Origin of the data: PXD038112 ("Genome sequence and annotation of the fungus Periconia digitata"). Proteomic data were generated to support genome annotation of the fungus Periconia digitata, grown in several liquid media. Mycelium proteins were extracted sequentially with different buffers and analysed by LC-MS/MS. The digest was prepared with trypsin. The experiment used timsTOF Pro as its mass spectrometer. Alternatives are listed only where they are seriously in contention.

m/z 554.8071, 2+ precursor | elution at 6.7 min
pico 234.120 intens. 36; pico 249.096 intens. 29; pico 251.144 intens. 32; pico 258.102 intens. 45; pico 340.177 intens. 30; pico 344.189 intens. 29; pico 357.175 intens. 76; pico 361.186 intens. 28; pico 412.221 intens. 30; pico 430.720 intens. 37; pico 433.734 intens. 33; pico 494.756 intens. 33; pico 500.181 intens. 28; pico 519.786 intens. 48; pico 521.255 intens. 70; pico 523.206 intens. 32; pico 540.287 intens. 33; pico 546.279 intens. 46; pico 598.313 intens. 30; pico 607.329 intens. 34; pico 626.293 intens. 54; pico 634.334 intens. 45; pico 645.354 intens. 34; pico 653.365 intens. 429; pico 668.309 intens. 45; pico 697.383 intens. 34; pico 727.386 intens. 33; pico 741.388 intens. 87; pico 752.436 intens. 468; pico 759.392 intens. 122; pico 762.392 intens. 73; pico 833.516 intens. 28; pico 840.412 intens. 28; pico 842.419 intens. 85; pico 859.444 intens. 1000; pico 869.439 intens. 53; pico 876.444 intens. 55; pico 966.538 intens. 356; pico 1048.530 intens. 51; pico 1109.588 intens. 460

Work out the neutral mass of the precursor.
A neutral mass of 1107.600 Da follows from (m/z − 1.00728) × 2.

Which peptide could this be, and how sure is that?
{"AADVVIQHGAK": "confident, 99%"}

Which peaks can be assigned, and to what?
357.175 [b(4)], 540.287 [y(5)], 653.365 [y(6)], 697.383 [b(7)], 752.436 [y(7)], 966.538 [y(9)]